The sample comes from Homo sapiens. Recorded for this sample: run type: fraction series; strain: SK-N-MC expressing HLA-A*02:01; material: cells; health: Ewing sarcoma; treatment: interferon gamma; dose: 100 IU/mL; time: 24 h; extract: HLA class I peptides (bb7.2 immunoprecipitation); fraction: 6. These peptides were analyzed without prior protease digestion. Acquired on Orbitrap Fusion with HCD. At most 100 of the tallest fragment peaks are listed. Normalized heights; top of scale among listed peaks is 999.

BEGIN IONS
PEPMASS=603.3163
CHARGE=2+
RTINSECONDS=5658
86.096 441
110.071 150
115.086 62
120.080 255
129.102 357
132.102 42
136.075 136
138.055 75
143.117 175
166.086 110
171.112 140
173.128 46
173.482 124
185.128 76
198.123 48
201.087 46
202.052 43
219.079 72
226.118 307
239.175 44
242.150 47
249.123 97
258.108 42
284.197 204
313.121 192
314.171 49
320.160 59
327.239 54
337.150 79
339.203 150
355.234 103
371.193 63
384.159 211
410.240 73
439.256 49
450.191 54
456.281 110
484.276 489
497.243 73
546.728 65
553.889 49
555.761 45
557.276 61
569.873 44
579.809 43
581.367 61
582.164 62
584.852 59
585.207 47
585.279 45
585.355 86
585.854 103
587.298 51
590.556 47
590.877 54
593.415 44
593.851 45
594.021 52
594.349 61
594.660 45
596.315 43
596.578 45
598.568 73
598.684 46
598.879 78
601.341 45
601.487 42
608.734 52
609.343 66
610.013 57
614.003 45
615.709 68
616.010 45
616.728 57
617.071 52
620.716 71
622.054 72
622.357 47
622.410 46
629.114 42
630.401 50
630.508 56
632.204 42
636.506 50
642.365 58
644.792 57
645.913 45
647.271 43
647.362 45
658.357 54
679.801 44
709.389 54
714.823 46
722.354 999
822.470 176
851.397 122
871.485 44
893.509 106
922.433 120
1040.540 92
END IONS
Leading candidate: GLLAEPQIAM(ox)F, 99%
Mods: oxidation on M10 | Chemical formula: C55H88N12O16S | Calculated monoisotopic mass: 1204.6162 Da | Cleavages seen: 8 of 10 | From protein: Amyloid-beta precursor protein (APP, P05067) | Taxon: Homo sapiens | Order not fixed by the main ion series: G1-L2, P6-Q7
Explained peaks: immonium L/I (86.096); immonium F (120.080); a2 (143.117); y1 (166.086); b2 (171.112); internal LA (185.128); internal PQ-CO (198.123); internal AE (201.087); internal AM(ox) (219.079); internal PQ (226.118); internal QI (242.150); y2-CH4SO (249.123); b3 (284.197); y2 (313.121); internal LAE (314.171); y3-CH4SO (320.160); a4 (327.239); internal PQI (339.203); b4 (355.234); y3 (384.159); internal PQIA (410.240); a5 (456.281); b5 (484.276); y4 (497.243); internal PQIAM(ox) (557.276); y6-CH4SO (658.357); b7 (709.389); y6 (722.354); b8 (822.470); y7 (851.397); b9 (893.509); y8 (922.433); b10 (1040.540)